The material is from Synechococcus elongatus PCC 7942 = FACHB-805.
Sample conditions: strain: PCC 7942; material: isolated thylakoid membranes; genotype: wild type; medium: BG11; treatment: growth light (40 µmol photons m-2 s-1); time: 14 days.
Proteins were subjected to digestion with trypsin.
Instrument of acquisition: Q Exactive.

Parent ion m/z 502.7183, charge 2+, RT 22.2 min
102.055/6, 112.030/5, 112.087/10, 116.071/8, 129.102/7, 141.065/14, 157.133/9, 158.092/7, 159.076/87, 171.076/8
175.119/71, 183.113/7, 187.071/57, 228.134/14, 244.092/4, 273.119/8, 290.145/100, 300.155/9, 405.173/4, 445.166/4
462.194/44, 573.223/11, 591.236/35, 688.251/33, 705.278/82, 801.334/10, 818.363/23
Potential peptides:
1) DALNEGDDR (0.99)
Molecular formula: C38H61N13O19 | Theoretical neutral mass: 1003.4207 Da | Precursor error: +1.4 ppm | Share of listed intensity explained: 92% | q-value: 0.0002 | Protein match: Photosystem II extrinsic protein U (psbU, Q31M07) | Position in protein: 121-129 | Species: Synechococcus elongatus | Precursor neutral mass: 1003.422 Da | Residues whose order the peaks leave open: D1-A2
Fragment annotation: {"y_1": 175.119, "y_2": 290.145, "y_3": 405.173, "y_4": 462.194, "y_5": 591.236, "y_6": 705.278, "y_7": 818.363, "b_2": 187.071, "b_3": 300.155, "y_1-NH3": 158.092, "y_2-NH3": 273.119, "y_4-NH3": 445.166, "y_5-H2O": 573.223, "y_6-NH3": 688.251, "y_7-NH3": 801.334, "a_2": 159.076, "int(LN)": 228.134, "int(NE)": 244.092, "imm. E": 102.055, "imm. R-NH3": 112.087}